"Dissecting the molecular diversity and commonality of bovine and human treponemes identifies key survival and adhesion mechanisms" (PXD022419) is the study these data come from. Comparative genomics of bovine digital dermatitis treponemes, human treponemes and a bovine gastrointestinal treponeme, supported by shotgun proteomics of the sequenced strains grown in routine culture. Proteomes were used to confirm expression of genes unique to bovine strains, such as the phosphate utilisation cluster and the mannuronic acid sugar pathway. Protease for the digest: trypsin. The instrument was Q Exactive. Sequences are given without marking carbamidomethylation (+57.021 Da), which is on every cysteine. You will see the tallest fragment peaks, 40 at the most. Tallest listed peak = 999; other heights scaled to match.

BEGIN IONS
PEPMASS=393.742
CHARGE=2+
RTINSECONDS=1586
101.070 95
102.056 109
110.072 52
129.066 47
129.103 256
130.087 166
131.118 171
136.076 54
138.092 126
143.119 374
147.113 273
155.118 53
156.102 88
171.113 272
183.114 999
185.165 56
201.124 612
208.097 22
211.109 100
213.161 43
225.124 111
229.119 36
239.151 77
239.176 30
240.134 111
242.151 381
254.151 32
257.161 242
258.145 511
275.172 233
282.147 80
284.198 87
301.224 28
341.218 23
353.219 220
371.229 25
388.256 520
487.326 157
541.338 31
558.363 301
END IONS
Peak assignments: 147.113: y1 +K, 275.172: y2 +Q, 388.256: y3 +L, 487.326: y4 +V, 558.363: y5 +A, 229.119: b2 +EV, 129.103: y1-H2O, 130.087: y1-NH3, 257.161: y2-H2O, 258.145: y2-NH3, 371.229: y3-NH3, 541.338: y5-NH3, 211.109: b2-H2O, 282.147: b3-H2O, 102.056: a1, 201.124: a2, 143.119: internal VA-CO, 171.113: internal VA, 185.165: internal VL-CO, 213.161: internal VL, 242.151: internal LQ, 284.198: internal AVL, 341.218: internal VLQ, 101.070: imm(Q)
Call: EVAVLQK
Reliability: 98%
Modified residues: none; Molecular formula: C35H63N9O11; Monoisotopic mass: 785.4647 Da; Intensity explained: 69%; Backbone bonds with an ion: 5 of 6; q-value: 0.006; Source protein: Small ribosomal subunit protein uS2 (rpsB, A0AA87TEF1); Residues the ladder does not order: E1-V2